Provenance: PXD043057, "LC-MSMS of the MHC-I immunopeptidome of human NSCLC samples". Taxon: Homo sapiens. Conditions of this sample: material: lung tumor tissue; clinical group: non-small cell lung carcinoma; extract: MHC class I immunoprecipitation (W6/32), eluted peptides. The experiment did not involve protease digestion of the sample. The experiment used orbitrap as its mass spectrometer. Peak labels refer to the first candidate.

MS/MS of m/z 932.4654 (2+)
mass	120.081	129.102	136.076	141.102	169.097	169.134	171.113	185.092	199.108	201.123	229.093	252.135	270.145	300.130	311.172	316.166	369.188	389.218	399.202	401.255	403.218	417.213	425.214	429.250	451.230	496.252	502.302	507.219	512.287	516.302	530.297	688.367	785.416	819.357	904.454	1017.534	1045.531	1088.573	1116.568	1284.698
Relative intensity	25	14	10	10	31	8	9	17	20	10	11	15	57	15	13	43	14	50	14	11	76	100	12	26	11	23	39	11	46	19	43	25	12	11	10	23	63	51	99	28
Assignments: 120.081 [immonium F]; 136.076 [immonium Y]; 369.188 [b3]; 819.357 [b7]; 1017.534 [a9]; 1045.531 [b9]; 1088.573 [a10]; 1116.568 [b10]
Sequences that fit:
* RPDGEYTLLAPVNNAFS, very likely, 90%
Modified residues: none
Elemental formula: C83H126N22O27
Explained intensity: 26%
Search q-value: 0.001
Protein match: Periostin (POSTN, Q15063)
Protein positions: 398-414
Taxon: Homo sapiens
Neutral mass: 1862.916 Da
Stretches of unproven order: R1-D3, G4-T7, P11-S17